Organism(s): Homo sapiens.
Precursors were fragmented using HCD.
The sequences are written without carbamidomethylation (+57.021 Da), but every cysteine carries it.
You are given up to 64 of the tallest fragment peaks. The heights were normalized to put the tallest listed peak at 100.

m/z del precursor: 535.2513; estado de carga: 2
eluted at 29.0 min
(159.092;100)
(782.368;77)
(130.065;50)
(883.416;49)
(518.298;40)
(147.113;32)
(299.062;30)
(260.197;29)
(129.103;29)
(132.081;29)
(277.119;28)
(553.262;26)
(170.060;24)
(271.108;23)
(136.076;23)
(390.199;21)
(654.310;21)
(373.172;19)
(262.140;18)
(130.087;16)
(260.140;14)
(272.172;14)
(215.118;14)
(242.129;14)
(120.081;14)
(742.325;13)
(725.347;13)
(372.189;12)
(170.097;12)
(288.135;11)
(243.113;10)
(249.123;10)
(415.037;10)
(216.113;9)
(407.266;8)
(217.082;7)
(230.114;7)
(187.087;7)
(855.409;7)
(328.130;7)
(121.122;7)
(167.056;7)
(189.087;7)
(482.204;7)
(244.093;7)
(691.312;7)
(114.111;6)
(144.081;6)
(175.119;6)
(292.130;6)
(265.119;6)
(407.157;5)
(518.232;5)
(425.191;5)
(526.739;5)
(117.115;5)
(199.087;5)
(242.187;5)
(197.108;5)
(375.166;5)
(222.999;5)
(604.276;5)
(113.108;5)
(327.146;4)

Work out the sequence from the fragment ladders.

The 2+ precursor at m/z 535.2513 corresponds to a neutral mass of 1068.488 Da.

Series: y; read from: C-terminus; start: water plus a proton (19.018):
y1 147.113: +128.095 = K
y2 262.140: +115.027 = D
y3 390.199: +128.059 = Q
y4 553.262: +163.063 = Y
y5 654.310: +101.048 = T
y6 725.347: +71.037 = A
y7 782.368: +57.021 = G
y8 883.416: +101.048 = T
Whole peptide (MH+) minus the last y ion: 186.08 = W

It matches WTGATYQDK, which is 1068.488 Da by calculation.

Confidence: 99%
Ion assignments:
m/z 129.103: y1-H2O
m/z 130.087: y1-NH3
m/z 136.076: imm(Y)
m/z 147.113: y1
m/z 159.092: imm(W)
m/z 230.114: internal TGA
m/z 244.093: internal QD
m/z 260.140: a2
m/z 262.140: y2
m/z 265.119: internal TY
m/z 288.135: b2
m/z 292.130: internal YQ
m/z 327.146: b3-H2O
m/z 372.189: y3-H2O
m/z 373.172: y3-NH3
m/z 390.199: y3
m/z 407.157: internal YQD
m/z 526.739: parent-NH3 2+
m/z 553.262: y4
m/z 654.310: y5
m/z 725.347: y6
m/z 782.368: y7
m/z 883.416: y8